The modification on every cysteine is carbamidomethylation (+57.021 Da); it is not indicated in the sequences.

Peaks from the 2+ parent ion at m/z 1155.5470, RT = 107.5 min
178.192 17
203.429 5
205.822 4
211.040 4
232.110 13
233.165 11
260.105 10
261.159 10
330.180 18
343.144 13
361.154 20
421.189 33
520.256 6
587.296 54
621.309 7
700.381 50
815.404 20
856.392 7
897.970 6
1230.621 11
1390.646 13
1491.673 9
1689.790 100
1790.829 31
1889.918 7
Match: FICVTPTTCSNTIDLPMSPR
Chance of being right: 0.99
Modifications: only the fixed ones
Molecular formula: C98H160N26O32S3
Calculated mass: 2309.0854 Da
Matched intensity: 87%
Bonds covered: 10 of 19
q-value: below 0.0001
Source protein: Signal transducer and activator of transcription 3 (STAT3, P40763)
Position in protein: 710-729
Protein's organism: Homo sapiens
Observed mass: 2309.079 Da
Assigned peaks:
232.110 → CV-CO internal
233.165 → a2
260.105 → CV internal
261.159 → b2
343.144 → CVT-H2O internal
361.154 → CVT internal
421.189 → b3
520.256 → b4
587.296 → y5
621.309 → b5
700.381 → y6
815.404 → y7
1230.621 → y11
1390.646 → y12
1491.673 → y13
1689.790 → y15
1790.829 → y16
1889.918 → y17

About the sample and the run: The sample was obtained from Homo sapiens. Recorded for this sample: material: retinal pigment epithelium, organelle-enriched fraction; clinical group: no AMD (Minnesota Grading System stage 1). Proteins were cut into peptides with trypsin. Measurements were performed with Orbitrap Fusion Lumos as the instrument.